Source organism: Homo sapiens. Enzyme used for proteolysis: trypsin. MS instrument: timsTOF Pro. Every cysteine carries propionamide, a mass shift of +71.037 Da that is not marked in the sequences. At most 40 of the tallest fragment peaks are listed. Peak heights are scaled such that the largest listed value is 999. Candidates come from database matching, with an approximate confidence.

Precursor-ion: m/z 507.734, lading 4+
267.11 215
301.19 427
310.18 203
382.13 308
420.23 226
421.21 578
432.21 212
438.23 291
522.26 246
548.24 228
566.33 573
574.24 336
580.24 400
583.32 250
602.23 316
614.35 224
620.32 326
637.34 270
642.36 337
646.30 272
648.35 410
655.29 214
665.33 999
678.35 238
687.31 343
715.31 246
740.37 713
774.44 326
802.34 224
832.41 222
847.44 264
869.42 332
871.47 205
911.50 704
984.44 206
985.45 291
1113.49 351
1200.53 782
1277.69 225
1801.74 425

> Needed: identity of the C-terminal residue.
K = lysine.

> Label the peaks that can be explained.
310.18: y2 | 382.13: int HED | 420.23: y3-H2O | 421.21: y3-NH3 | 438.23: y3 | 548.24: y8-H2O^2+ | 566.33: y4 | 580.24: b10^2+ | 665.33: b6 | 740.37: y5 | 869.42: y6 | 984.44: y7 | 1113.49: y8 | 1200.53: y9 | 1801.74: y14

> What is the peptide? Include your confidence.
* IIHEDGYSEDECKQYK | 99%

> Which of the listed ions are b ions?
b6 and b10.

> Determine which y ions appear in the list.
y2, y3, y4, y5, y6, y7, y8, y9 and y14.